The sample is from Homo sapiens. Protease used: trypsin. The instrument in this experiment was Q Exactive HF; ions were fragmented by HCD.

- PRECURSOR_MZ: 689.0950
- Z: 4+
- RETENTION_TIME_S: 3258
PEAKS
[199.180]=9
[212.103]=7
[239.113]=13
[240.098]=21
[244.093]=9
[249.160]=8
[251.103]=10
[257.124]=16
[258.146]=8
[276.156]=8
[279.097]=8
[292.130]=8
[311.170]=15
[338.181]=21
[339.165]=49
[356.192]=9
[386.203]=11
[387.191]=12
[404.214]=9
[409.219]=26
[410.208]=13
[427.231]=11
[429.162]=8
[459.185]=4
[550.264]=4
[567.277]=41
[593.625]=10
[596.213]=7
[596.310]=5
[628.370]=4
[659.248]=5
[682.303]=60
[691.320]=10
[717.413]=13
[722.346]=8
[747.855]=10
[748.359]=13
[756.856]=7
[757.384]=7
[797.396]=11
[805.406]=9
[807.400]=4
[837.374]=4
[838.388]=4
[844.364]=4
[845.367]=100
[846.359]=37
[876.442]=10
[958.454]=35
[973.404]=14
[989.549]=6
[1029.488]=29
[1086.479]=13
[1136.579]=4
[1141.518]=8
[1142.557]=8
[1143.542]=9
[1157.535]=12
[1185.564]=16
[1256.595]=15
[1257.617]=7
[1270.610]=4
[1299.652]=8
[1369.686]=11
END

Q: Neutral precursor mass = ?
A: M = (m/z − 1.00728) × 4 = 2752.351 Da.

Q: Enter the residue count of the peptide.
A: The peptide is 24 residues long.

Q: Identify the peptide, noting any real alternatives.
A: QQVAPTDDETGKELVLALYDYQEK [99%]

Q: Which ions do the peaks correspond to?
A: 239.113 is b(2)-H2O, 240.098 is b(2)-NH3, 251.103 is internal YD-CO, 257.124 is b(2), 258.146 is y(2)-H2O, 276.156 is y(2), 279.097 is internal YD, 292.130 is internal YQ, 338.181 is b(3)-H2O, 339.165 is b(3)-NH3, 356.192 is b(3), 386.203 is y(3)-H2O, 387.191 is y(3)-NH3, 404.214 is y(3), 409.219 is b(4)-H2O, 427.231 is b(4), 429.162 is internal PTDD, 567.277 is y(4), 659.248 is internal PTDDET, 682.303 is y(5), 691.320 is b(13)-H2O^2, 722.346 is b(7)-H2O, 747.855 is b(14)-H2O^2, 748.359 is b(14)-H2O^2 iso1, 756.856 is b(14)^2, 797.396 is b(15)-H2O^2, 837.374 is b(8)-H2O, 845.367 is y(6), 958.454 is y(7), 1029.488 is y(8)

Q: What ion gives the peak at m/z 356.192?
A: You are looking at b(3) at m/z 356.192, which corresponds to the first 3 residues (QQV), charge 1+.